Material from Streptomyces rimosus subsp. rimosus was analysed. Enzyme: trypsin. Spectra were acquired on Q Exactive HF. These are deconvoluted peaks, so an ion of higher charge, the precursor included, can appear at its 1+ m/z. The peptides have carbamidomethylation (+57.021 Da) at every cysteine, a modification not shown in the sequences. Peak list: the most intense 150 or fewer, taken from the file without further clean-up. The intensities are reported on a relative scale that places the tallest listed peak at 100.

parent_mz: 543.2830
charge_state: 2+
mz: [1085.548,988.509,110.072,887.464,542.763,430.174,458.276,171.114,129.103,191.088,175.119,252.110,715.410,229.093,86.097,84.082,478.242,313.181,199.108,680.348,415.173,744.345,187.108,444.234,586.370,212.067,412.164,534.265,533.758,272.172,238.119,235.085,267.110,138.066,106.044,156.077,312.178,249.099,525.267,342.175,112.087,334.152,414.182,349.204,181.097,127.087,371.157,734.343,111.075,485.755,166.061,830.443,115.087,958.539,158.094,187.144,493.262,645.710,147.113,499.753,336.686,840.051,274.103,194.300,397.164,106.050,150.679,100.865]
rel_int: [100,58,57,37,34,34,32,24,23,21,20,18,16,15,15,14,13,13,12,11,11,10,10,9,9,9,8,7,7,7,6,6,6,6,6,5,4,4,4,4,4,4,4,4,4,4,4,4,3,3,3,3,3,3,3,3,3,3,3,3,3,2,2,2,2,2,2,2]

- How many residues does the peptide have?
  Residues: 10.

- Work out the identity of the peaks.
  y9 988.509; y8 887.464; y4 458.276; a2 171.114; y1 175.119; y6 715.410; imm(K-NH3) 84.082; b2 199.108; y8++ 444.234; y5 586.370; b3-H2O 238.119; imm(R-NH3) 112.087; y6-H2O++ 349.204; b2-H2O 181.097; b4 371.157; y9-H2O++ 485.755; y7 830.443; y1-NH3 158.094; internal TGD 274.103

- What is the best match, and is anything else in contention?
  PTGDEKPSVR
Confidence: 0.99
Other contenders: -

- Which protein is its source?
  Phenylalanine--tRNA ligase beta subunit (pheT, A0ABY3ZAC5), residues 599 to 608.

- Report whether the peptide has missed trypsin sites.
  Zero missed sites.

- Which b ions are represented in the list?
  b2 and b4.